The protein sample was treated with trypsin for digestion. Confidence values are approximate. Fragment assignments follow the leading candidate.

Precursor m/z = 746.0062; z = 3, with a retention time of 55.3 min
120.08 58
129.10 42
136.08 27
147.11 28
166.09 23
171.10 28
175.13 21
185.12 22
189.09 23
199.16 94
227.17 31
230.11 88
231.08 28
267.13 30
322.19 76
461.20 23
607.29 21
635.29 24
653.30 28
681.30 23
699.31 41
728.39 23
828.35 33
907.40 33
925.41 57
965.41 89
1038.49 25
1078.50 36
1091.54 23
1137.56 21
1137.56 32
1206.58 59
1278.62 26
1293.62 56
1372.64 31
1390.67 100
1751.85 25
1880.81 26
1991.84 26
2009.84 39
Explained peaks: 322.19 [y2], 699.31 [y5], 828.35 [y6], 965.41 [y7], 1078.50 [y8], 1278.62 [y10], 1880.81 [y15], 2009.84 [y16], 681.30 [y5-H2O], 1991.84 [y16-H2O], 1390.67 [b12-H2O], 120.08 [F immonium]
Putative peptide: ILEEDDDQSLIHEFDDFR
Posterior probability: 90%
Mods: none
Molecular formula: C97H142N24O37
Precursor error: -0.0 ppm
Share of listed intensity explained: 37%
Bonds covered: 8 of 17